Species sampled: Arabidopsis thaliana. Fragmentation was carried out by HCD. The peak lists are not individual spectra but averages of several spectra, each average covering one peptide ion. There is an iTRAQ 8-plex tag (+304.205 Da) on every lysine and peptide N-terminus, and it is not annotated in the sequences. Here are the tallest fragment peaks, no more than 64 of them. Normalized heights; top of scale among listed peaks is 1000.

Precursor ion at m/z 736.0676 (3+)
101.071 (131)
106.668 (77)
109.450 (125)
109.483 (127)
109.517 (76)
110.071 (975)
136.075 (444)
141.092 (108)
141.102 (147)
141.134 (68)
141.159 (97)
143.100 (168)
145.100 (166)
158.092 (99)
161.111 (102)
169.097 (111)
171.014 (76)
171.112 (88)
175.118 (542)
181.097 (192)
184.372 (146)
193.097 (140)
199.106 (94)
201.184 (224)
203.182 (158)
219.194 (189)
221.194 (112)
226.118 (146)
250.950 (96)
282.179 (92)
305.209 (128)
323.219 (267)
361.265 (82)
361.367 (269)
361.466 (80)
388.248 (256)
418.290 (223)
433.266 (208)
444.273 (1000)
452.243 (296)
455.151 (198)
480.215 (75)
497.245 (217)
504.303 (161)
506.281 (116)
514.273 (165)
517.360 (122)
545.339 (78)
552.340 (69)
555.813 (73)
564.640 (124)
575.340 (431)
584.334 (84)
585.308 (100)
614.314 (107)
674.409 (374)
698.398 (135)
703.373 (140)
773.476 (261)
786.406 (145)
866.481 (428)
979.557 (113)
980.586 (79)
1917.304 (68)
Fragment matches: y(1) at 175.118, y(4) at 514.273, y(5) at 585.308, y(6) at 698.398, y(8) at 866.481, y(9) at 979.557, b(1) at 433.266, b(2) at 504.303, b(3) at 575.340, b(4) at 674.409, b(5) at 773.476, b(9)^2 at 614.314, y(1)-NH3 at 158.092, y(4)-NH3 at 497.245, int(LPA) at 282.179, int(HSDD) at 455.151, Q immonium at 101.071, H immonium at 110.071, whole tag at 305.209
Assignment: QAAVVHSDDLPALAPQNR
Estimated probability: 0.99
Other possibilities: none found
Formula: C88[13C]7H156N29[15N]O30 | Monoisotopic mass: 2205.1809 Da | Source protein: NO-associated protein 1, chloroplastic/mitochondrial (NOA1, Q66GP9) | Position in protein: 354-371 | Stretches of unproven order: H6-D9, P11-A12, P15-N17